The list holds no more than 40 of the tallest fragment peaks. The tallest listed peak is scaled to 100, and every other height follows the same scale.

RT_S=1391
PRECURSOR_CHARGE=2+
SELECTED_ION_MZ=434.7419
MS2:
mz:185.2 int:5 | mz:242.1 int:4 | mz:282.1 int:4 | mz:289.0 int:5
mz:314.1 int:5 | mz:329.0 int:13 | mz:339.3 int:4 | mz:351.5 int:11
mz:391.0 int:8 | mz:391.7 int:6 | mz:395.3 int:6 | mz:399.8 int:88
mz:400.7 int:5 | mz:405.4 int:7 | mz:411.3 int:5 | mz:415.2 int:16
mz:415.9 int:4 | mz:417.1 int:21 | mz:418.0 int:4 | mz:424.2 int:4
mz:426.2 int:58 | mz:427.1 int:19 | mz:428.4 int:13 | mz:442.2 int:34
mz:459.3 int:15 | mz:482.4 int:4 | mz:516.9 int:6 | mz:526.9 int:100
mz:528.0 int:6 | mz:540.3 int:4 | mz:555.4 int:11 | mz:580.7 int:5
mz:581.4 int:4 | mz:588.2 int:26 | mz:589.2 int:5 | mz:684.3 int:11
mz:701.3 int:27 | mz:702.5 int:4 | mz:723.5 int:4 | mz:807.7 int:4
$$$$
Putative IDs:
#1 SPEIISGR[Label:13C(6)15N(4)] (confidence 99%)
Elemental formula: C30[13C]6H63N7[15N]4O13
Calculated mass: 867.4690 Da
Explained intensity: 26%
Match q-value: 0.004
Protein: Mitochondrial pyruvate carrier 1 (Mpc1, P63030)
Peak assignments:
242.1	y2
329.0	y3
442.2	y4
555.4	y5
391.0	y7 2+
314.1	b3
540.3	b5
424.2	y4-H2O
684.3	y6 or b7
426.2	p-H2O 2+

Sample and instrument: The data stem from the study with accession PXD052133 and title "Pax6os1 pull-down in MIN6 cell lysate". Sample from Mus musculus. Sample conditions: strain: MIN6; material: cell lysate; treatment: RNA pull-down; bait: Pax6os1 (heavy) mixed with Slc16a1 3' UTR control (light). Digestion of the proteins employed trypsin. Data were collected with CID fragmentation on Orbitrap Fusion. Fragments were measured at unit resolution, so match them within 0.5 m/z.